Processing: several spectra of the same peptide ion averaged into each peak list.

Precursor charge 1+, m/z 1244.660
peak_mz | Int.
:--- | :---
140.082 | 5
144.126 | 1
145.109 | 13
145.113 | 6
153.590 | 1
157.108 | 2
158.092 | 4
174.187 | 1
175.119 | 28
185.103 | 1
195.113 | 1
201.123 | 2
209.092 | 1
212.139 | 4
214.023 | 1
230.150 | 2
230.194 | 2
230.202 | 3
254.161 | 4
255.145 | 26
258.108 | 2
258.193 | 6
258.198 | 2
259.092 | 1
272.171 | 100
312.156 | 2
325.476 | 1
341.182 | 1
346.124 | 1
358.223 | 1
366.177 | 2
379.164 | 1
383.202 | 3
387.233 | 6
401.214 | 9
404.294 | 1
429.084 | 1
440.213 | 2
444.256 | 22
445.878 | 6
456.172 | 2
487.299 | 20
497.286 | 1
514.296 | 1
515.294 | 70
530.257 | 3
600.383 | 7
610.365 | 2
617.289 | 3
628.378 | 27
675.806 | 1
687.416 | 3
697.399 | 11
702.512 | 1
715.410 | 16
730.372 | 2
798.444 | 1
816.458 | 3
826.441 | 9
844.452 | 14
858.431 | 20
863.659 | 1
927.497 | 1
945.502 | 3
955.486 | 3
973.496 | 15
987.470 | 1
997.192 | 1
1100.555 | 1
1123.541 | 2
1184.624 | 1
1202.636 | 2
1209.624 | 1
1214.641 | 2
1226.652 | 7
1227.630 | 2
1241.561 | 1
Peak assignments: 175.119 y1+, 272.171 y2+, 401.214 y3+, 530.257 y4+, 617.289 y5+, 730.372 y6+, 858.431 y8+, 987.470 y9+, 258.193 b1+, 387.233 b2+, 444.256 b3+, 515.294 b4+, 628.378 b5+, 715.410 b6+, 844.452 b7+, 973.496 b8+, 157.108 y1-H2O+, 254.161 y2-H2O+, 383.202 y3-H2O+, 610.365 b5-H2O+, 697.399 b6-H2O+, 826.441 b7-H2O+, 955.486 b8-H2O+, 487.299 a4+, 600.383 a5+, 687.416 a6+, 816.458 a7+, 945.502 a8+, 1226.652 precursor-H2O+, 1227.630 precursor-NH3+, 201.123 int. LS, 258.108 int. EGA, 259.092 int. EE, 346.124 int. SEE, 145.109 whole tag
Peptide matches:
#1 [iTRAQ4plex]-LEGALSEEPR: 0.99
Mods: an iTRAQ 4-plex tag on the N-terminus
Chemical formula: C50[13C]3H89N14[15N]O19
Cleavages seen: 9 of 9
Stretches of unproven order: none

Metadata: Material from Plasmodium falciparum was analysed. Tandem mass spectra were obtained by HCD.